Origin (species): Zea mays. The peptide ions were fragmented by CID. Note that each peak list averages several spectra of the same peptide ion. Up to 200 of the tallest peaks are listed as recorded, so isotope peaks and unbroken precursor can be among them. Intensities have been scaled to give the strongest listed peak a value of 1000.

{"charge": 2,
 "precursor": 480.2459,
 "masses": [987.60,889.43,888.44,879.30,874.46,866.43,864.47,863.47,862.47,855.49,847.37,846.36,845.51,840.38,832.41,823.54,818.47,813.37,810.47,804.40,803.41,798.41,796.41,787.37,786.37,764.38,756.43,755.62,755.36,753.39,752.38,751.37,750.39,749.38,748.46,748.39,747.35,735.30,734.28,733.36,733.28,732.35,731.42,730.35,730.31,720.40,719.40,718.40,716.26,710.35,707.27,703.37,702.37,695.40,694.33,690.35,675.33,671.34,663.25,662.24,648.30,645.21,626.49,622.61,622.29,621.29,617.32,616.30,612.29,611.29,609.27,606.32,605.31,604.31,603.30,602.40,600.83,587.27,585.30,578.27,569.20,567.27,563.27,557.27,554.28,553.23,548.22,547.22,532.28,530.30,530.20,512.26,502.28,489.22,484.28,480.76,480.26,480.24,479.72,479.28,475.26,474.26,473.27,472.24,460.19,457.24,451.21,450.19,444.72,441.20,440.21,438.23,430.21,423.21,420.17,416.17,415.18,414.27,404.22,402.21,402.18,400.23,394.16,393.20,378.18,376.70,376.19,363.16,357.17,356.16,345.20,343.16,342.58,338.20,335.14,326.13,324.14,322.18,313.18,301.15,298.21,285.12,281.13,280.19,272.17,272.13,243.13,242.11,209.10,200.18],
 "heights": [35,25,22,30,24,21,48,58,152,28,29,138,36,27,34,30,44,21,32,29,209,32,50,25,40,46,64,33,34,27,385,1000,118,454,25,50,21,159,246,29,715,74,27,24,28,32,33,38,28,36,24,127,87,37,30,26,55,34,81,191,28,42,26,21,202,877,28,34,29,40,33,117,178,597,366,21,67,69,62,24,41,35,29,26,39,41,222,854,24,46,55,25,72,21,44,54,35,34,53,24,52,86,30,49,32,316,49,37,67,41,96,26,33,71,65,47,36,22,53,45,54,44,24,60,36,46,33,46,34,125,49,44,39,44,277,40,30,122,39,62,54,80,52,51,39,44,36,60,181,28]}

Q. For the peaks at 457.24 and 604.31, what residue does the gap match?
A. The step is 147.07; phenylalanine (F) has residue mass 147.07 and matches it.

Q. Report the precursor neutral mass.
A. Applying (m/z − 1.00728) × 2 yields 958.477 Da.

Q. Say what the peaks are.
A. b2 209.10, b3 356.16, b3+i 357.17, y6²⁺ 376.19, y3 400.23, internal FGPQ 430.21, y4-NH3 440.21, y7²⁺ 444.72, y4 457.24, prec²⁺ 480.24, internal HFFG 489.22, y5-NH3 587.27, y5 604.31, y5+i 605.31, y5+2i 606.32, y6 751.37, y6+i 752.38, y6+2i 753.39, y7 888.44

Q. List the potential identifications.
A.
- AHFFGPQR - 0.99

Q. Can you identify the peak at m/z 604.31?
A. m/z 604.31 represents y5, namely the last 5 residues (FGPQR), charge 1+.

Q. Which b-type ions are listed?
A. b2 and b3.

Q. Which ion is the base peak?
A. The peak at m/z 751.37 belongs to y6, i.e. the last 6 residues (FFGPQR), charge 1+.